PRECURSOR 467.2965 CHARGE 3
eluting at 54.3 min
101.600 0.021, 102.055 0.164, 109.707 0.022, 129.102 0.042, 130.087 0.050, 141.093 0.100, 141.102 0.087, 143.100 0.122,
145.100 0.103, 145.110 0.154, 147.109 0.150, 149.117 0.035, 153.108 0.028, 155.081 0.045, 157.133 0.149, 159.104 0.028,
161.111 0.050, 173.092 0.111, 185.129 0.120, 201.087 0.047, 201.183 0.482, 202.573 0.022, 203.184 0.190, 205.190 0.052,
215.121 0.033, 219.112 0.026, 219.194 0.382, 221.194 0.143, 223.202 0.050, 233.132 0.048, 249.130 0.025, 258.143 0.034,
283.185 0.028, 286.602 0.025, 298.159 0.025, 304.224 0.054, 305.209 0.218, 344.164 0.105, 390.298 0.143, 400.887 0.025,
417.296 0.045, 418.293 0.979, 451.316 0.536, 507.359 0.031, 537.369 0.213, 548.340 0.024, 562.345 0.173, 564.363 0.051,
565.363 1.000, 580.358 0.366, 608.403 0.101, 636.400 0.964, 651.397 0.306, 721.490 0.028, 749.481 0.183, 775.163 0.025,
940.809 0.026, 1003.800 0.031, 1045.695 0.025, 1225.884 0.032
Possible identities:
1. (itraq8)-LFALAEK(itraq8) (tentative)
2. (itraq8)-LFAIAEK(itraq8) (tentative)
Measured neutral mass: 1398.868 Da
Annotation, taking the likeliest candidate:
y1: 451.32
y2: 580.36
y3: 651.40
b1: 418.29
b2: 565.36
b3: 636.40
b4: 749.48
y2-H2O: 562.35
a1: 390.30
a2: 537.37
a3: 608.40
a4: 721.49
int. AL-CO: 157.13
int. AE-CO: 173.09
int. AL: 185.13
int. AE: 201.09
int. FA: 219.11
imm(E): 102.06
tag ion: 305.21

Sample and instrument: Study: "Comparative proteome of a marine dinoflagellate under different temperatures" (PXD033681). Source organism: Prorocentrum donghaiense. Sample conditions: material: cells; medium: K medium in filtered seawater (30 psu); itraq mix: 19, 22, 25 and 28 °C, two biological replicates each. Protein digestion was performed with trypsin. Which instrument and fragmentation? Q Exactive and HCD.